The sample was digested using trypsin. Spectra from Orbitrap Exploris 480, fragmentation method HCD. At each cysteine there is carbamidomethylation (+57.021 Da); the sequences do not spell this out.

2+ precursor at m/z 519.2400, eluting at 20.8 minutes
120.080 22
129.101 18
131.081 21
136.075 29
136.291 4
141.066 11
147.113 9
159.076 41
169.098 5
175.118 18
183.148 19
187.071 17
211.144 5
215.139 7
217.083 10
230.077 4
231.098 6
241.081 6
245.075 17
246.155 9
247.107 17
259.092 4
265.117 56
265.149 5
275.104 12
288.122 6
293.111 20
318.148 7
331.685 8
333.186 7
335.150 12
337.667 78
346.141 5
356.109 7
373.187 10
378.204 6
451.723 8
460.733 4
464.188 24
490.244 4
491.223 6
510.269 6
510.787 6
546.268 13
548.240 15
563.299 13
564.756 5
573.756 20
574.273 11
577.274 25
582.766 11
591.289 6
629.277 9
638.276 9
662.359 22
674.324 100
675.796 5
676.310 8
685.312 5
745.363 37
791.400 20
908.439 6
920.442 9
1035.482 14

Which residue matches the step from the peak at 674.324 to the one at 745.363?
Observed 71.039, residue mass 71.037, matched to alanine (A).

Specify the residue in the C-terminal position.
R, arginine.

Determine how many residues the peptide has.
8 residues long.

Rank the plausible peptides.
EYAPIECR - confident, 99%

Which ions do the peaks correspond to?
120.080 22 n/a
129.101 18 n/a
131.081 21 n/a
136.075 29 Y immonium
136.291 4 n/a
141.066 11 n/a
147.113 9 n/a
159.076 41 n/a
169.098 5 int AP
175.118 18 y1
183.148 19 int PI-28
187.071 17 n/a
211.144 5 int PI
215.139 7 n/a
217.083 10 n/a
230.077 4 n/a
231.098 6 n/a
241.081 6 n/a
245.075 17 n/a
246.155 9 n/a
247.107 17 n/a
259.092 4 n/a
265.117 56 a2
265.149 5 n/a
275.104 12 b2-18
288.122 6 n/a
293.111 20 b2
318.148 7 n/a
331.685 8 n/a
333.186 7 n/a
335.150 12 y2
337.667 78 y5^2+
346.141 5 b3-18
356.109 7 n/a
373.187 10 y6^2+
378.204 6 n/a
451.723 8 n/a
460.733 4 n/a
464.188 24 y3
490.244 4 n/a
491.223 6 n/a
510.269 6 n/a
510.787 6 n/a
546.268 13 n/a
548.240 15 n/a
563.299 13 n/a
564.756 5 n/a
573.756 20 n/a
574.273 11 n/a
577.274 25 y4
582.766 11 n/a
591.289 6 n/a
629.277 9 n/a
638.276 9 n/a
662.359 22 n/a
674.324 100 y5
675.796 5 n/a
676.310 8 n/a
685.312 5 b6-18
745.363 37 y6
791.400 20 n/a
908.439 6 y7
920.442 9 n/a
1035.482 14 n/a